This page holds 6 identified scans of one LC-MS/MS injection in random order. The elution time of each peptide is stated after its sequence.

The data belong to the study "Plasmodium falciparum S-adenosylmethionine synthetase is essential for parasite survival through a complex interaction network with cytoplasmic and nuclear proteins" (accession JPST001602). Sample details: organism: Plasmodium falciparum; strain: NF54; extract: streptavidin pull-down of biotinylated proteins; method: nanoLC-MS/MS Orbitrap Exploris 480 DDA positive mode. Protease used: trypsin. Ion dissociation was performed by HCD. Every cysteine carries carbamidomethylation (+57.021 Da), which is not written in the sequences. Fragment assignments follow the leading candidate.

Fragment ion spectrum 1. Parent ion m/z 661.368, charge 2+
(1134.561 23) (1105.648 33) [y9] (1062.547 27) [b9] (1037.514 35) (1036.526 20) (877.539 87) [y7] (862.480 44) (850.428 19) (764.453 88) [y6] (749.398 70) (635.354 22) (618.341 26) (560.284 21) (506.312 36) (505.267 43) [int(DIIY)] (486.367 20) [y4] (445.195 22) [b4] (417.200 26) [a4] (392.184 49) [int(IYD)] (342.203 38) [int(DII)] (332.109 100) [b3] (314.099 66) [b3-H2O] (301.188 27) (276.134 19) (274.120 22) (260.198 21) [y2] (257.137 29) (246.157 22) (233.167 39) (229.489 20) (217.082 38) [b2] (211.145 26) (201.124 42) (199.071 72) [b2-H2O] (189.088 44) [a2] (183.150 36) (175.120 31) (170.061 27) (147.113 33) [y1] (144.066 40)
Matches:
1. DTDIIYDLLLK - 99%
Likely co-fragmented peptide: FINDGVFQAELNEFLAR (3+), giving 175.120: y1 | 246.157: y2 | 506.312: y4 | 635.354: y5 | 749.398: y6 | 862.480: y7
Elution time: 44.8 minutes

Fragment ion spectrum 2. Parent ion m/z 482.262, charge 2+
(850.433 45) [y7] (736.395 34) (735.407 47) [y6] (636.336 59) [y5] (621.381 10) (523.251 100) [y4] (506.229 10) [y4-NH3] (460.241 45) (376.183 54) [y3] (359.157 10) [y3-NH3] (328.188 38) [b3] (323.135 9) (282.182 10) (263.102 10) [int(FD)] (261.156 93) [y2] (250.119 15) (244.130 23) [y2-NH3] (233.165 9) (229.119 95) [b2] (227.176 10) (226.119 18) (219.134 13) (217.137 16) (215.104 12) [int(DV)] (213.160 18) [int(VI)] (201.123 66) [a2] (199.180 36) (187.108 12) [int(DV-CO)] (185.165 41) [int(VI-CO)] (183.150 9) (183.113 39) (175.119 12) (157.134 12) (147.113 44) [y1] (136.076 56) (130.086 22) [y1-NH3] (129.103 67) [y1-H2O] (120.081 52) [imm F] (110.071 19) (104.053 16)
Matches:
1. LDVIFDNK - 99%
Elution time: 28.1 minutes

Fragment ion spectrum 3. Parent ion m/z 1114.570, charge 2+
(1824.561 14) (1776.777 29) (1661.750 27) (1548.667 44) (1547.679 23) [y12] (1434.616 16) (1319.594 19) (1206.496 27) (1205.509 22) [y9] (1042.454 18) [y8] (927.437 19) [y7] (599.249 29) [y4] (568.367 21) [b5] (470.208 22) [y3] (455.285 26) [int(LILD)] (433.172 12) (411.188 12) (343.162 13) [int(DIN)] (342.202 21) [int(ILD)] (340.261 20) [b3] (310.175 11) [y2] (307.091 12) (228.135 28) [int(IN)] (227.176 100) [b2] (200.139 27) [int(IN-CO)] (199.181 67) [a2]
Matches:
1. ILILDINDIYDNTIECYK - 99%
Elution time: 43.4 minutes

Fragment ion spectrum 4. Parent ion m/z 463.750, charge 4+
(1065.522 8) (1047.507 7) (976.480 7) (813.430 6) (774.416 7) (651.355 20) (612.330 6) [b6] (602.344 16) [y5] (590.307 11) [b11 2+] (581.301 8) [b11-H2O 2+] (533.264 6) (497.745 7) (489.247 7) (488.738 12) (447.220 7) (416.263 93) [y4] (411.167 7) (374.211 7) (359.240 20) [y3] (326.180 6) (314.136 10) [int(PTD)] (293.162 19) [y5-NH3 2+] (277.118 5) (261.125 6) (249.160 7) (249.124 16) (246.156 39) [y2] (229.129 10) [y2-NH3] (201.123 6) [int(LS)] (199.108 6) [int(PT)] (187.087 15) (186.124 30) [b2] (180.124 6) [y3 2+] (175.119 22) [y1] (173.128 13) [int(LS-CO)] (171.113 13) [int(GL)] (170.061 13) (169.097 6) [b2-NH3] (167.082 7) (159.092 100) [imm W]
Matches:
1. GKPTDLSIHETAWGLAR - 99%
Elution time: 27.1 minutes

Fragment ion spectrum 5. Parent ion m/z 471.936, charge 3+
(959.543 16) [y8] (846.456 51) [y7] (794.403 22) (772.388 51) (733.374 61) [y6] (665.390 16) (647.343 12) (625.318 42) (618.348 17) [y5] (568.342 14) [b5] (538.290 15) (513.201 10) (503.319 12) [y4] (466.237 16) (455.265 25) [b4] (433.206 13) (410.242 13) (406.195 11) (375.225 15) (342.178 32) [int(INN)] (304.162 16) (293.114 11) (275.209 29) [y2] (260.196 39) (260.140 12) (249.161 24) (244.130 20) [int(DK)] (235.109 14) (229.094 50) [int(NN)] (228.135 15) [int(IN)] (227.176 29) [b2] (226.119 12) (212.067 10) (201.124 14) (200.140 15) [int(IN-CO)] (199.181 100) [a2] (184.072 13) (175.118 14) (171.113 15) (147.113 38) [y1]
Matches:
1. LINNIIDDIDKK - 99%
Likely co-fragmented peptide: GLFSYDLK (2+), giving 171.113: b2 | 260.196: y2 | 375.225: y3 | 538.290: y4 | 625.318: y5 | 772.388: y6
Elution time: 30.8 minutes

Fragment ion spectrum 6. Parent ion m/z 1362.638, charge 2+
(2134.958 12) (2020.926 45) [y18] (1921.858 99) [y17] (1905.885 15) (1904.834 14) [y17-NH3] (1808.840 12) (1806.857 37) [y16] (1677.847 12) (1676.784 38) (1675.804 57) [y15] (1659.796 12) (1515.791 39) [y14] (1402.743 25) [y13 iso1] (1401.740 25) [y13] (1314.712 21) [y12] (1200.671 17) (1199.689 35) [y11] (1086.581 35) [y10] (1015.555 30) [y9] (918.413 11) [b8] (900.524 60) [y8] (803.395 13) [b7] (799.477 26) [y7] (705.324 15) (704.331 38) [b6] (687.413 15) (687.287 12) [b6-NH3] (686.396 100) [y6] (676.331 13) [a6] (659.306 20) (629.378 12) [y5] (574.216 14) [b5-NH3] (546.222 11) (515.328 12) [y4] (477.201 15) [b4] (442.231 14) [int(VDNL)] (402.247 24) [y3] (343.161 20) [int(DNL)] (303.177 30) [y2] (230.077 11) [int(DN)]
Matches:
1. FDVDNLVDMCNSDLADTIGNLVQR - 99%
Elution time: 45.3 minutes